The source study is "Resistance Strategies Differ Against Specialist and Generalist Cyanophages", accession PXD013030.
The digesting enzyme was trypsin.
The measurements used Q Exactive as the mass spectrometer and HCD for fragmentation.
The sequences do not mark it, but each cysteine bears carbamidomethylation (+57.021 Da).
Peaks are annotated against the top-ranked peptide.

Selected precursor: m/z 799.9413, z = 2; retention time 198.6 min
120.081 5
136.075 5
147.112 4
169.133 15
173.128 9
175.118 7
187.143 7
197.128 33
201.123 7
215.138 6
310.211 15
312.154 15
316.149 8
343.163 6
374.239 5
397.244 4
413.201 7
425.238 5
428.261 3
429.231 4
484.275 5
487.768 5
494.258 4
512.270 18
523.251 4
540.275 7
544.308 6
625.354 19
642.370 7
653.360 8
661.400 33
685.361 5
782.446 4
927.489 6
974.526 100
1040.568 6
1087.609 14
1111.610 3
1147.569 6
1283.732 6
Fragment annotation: 974.526 y8, 197.128 internal-PV, 661.400 y5, 625.354 b6, 512.270 b5, 312.154 internal-DPV, 169.133 internal-PV-CO, 310.211 internal-PVI, 1087.609 y9, 173.128 a2, 316.149 b3, 201.123 b2, 642.370 y11^2, 413.201 b4, 175.118 y1, 1283.732 y11, 544.308 y9^2, 484.275 a5, 425.238 internal-LDPV, 487.768 y8^2, 136.075 imm Y, 494.258 b5-H2O
Best candidate: SLDPVIPTDPLIYR
Reliability: very high
Other contenders: none found
PTMs: none | Theoretical neutral mass: 1597.8716 Da | Error: -2.2 ppm | Explained intensity: 79% | Precursor neutral mass: 1597.868 Da | Termini: one end was not made by the enzyme | Order taken from the database: S1-L2, P7-D9, P10-Y13